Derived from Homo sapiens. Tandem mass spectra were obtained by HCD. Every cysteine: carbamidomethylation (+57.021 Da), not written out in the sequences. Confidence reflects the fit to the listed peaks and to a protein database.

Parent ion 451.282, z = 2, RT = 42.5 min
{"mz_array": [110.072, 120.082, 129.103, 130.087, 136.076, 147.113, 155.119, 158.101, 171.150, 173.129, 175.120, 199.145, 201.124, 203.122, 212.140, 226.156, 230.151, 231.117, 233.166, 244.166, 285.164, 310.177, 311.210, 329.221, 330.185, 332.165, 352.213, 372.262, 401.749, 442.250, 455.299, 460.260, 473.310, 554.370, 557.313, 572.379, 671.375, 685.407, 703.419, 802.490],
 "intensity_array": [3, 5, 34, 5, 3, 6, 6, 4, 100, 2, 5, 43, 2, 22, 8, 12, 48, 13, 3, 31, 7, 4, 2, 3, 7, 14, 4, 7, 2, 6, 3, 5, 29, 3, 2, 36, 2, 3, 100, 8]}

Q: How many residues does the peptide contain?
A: It has 8 residues.

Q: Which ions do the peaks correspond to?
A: {"147.113": "y1", "244.166": "y2", "372.262": "y3", "473.310": "y4", "572.379": "y5", "703.419": "y6", "352.213": "y6++", "802.490": "y7", "401.749": "y7++", "199.145": "b2", "330.185": "b3", "129.103": "y1-H2O", "130.087": "y1-NH3", "226.156": "y2-H2O", "455.299": "y4-H2O", "554.370": "y5-H2O", "685.407": "y6-H2O", "171.150": "a2", "173.129": "internal VT-CO", "201.124": "internal VT", "203.122": "internal VM-CO", "212.140": "internal TK-H2O", "230.151": "internal TK", "231.117": "internal VM", "311.210": "internal VTK-H2O", "329.221": "internal VTK", "332.165": "internal MVT", "460.260": "internal MVTK"}

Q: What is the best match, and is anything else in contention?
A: VVMVTKPK (0.99)

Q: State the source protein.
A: UV excision repair protein RAD23 homolog B (RAD23B, P54727), residues 71 to 78.

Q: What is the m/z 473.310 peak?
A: Assignment for m/z 473.310: y4, i.e. the last 4 residues (TKPK), charge 1+.

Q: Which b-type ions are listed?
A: b2 and b3.

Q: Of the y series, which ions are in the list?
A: y1, y2, y3, y4, y5, y6 and y7.